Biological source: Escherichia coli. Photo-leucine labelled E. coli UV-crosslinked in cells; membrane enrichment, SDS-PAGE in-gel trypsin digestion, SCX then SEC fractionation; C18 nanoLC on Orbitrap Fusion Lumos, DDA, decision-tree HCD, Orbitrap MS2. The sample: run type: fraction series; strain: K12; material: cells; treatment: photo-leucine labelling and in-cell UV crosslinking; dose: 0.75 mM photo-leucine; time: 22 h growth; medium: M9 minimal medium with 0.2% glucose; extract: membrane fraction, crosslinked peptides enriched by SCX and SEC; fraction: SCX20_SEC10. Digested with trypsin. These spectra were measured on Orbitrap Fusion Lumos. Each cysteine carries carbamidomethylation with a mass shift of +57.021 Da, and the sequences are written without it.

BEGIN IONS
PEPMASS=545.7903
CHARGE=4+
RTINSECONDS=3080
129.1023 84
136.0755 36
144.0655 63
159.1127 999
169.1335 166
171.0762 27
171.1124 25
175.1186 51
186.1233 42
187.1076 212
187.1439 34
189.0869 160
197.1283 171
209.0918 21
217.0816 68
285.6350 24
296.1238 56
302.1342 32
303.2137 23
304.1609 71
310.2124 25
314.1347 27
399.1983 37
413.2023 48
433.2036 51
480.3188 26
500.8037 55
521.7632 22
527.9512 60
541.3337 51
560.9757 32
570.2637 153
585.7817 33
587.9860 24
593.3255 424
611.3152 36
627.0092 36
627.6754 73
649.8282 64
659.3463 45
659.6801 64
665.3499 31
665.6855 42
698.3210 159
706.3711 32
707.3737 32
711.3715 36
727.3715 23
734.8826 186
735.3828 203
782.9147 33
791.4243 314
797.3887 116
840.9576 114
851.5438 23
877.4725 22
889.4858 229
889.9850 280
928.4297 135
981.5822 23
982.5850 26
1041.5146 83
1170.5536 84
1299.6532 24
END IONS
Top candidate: SVDTPVIGLKELMVQHEER (prob. 0.99)
Modifications: none; Calculated monoisotopic mass: 2179.1307 Da; Matched intensity: 85%; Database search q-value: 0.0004; Protein: Cytochrome bd-I ubiquinol oxidase subunit 1 (cydA, P0ABJ9); Location: 299-317; Species: Escherichia coli
Peak assignments:
y(1)	175.12
y(2)	304.16
y(3)	433.20
y(4)	570.26
y(4)^2	285.64
y(5)	698.32
y(6)	797.39
y(6)^2	399.20
y(7)	928.43
y(8)	1041.51
y(9)	1170.55
y(9)^2	585.78
y(10)^2	649.83
y(11)^2	706.37
y(12)^2	734.88
y(13)^2	791.42
y(13)^3	527.95
y(14)^2	840.96
y(14)^3	560.98
y(15)^2	889.49
y(15)^3	593.33
y(16)^3	627.01
y(17)^3	665.35
b(2)	187.11
b(3)	302.13
y(13)-NH3^2	782.91
a(2)	159.11
int PV-CO	169.13
int IG	171.11
int DT-CO	189.09
int PV	197.13
int DT	217.08
int DTP-H2O	296.12
int PVI	310.21
int DTP	314.13
int VDTP	413.20
int PVIGL	480.32
y(17)^3 M+1	665.69
y(12)^2 M+1	735.38
y(15)^2 M+1	889.99